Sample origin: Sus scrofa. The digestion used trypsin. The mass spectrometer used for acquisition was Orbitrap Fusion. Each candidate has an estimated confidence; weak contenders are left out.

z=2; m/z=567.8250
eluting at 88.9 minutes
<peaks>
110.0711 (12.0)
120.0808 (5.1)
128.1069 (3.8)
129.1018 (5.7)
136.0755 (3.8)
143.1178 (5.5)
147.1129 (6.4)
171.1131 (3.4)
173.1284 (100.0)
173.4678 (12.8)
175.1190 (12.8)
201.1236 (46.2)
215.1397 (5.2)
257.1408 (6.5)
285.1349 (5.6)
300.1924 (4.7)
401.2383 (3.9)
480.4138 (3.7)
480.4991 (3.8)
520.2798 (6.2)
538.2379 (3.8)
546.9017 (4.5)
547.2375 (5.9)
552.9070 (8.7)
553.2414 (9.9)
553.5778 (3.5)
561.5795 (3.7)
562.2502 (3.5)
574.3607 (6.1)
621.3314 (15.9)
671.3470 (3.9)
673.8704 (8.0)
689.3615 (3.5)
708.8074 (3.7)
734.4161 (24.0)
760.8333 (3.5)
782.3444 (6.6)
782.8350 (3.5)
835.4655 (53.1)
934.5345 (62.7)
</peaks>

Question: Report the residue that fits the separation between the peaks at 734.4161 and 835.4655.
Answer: The peaks are 101.0494 apart, matching threonine (T) with residue mass 101.0477.

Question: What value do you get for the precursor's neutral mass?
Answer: A neutral mass of 1133.635 Da follows from (m/z − 1.00728) × 2.

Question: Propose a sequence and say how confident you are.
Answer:
* SIVTLTC(+58.01)LVK | firm

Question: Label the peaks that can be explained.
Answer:
y1	147.1129
y4	520.2798
y5	621.3314
y6	734.4161
y7	835.4655
y8	934.5345
b2	201.1236
b3	300.1924
b4	401.2383
y1-H2O	129.1018
a2	173.1284
int TL	215.1397

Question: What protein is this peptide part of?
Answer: Ig-like domain-containing protein (A0A286ZJL9), residues 411 to 420 (other genes whose proteins hold it: 6).